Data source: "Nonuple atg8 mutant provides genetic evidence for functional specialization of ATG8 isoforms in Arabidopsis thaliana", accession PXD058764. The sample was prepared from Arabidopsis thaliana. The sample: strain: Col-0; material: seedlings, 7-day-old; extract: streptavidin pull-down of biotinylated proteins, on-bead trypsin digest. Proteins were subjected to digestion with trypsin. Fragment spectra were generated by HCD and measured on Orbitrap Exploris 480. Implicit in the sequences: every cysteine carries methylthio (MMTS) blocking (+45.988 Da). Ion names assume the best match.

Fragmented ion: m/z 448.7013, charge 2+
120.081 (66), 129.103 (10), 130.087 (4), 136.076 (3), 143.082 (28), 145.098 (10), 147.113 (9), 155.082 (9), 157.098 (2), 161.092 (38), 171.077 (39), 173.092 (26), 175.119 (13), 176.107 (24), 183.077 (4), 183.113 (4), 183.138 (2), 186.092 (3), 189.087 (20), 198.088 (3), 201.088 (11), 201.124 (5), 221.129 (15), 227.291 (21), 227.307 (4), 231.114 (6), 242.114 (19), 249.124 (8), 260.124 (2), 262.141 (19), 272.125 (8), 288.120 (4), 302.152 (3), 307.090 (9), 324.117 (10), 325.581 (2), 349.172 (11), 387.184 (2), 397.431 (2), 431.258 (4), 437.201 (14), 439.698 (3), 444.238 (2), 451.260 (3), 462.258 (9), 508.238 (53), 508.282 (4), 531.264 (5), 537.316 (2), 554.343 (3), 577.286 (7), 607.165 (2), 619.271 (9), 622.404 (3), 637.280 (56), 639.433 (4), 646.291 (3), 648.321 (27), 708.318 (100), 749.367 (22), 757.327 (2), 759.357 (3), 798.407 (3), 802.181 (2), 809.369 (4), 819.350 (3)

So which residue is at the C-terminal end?
Arginine (R)

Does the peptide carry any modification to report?
No, there is none to report.

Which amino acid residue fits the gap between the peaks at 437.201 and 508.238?
Observed difference: 71.037. Matching residue: alanine (A). Residue mass: 71.037.

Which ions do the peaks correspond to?
708.318: y6
637.280: y5
508.238: y4
171.077: b2-H2O
161.092: a2
173.092: int(TA)
189.087: b2
242.114: b3-H2O
437.201: y3
175.119: y1
201.088: int(AE)
145.098: int(TA-CO)
324.117: y2
307.090: y2-NH3
619.271: y5-H2O
155.082: int(TA-H2O)
272.125: int(AEA)
809.369: y7
183.077: int(AE-H2O)
439.698: prec-H2O++
260.124: b3

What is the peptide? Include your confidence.
1. STAEAICR	0.99

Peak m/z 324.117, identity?
For m/z 324.117, the assignment is y2: the last 2 residues (CR), charge 1+.

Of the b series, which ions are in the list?
b2 and b3.